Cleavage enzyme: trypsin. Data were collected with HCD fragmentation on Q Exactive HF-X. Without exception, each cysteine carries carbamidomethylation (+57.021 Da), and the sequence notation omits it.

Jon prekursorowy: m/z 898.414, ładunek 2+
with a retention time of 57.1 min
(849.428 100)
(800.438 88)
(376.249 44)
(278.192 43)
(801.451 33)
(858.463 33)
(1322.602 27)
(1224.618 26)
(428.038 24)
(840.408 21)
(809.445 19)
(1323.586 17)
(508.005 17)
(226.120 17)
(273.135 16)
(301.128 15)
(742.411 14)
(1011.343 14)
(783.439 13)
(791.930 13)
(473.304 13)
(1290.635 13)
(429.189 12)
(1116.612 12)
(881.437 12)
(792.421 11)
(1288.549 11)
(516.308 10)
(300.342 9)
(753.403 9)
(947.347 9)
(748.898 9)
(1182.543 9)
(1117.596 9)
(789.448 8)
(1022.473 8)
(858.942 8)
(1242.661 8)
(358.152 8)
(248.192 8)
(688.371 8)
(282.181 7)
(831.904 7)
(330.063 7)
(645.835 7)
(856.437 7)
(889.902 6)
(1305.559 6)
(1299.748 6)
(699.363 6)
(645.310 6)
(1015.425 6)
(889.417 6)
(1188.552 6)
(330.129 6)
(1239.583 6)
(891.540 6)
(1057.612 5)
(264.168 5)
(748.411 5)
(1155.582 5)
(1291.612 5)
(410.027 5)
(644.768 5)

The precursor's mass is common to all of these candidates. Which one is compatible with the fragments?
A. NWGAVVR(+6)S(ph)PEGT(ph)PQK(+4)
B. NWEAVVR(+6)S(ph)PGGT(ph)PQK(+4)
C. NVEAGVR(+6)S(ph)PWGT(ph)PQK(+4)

Answer: A (NWGAVVR(+6)S(ph)PEGT(ph)PQK(+4)). The b and y ion matches total 6 for A, 4 for B and 3 for C.

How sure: confident
Peak identities: 849.428 [prec-H3PO4^2+]; 376.249 [y3]; 858.463 [b8-H3PO4]; 1322.602 [b12-H3PO4]; 273.135 [a2]; 301.128 [b2]; 742.411 [y7-H3PO4]; 429.189 [b4]; 516.308 [y5-H3PO4]; 1182.543 [b10]; 789.448 [b7]; 358.152 [b3]; 889.902 [prec-NH3^2+]; 699.363 [y13-H3PO4^2+]; 889.417 [prec-H2O^2+]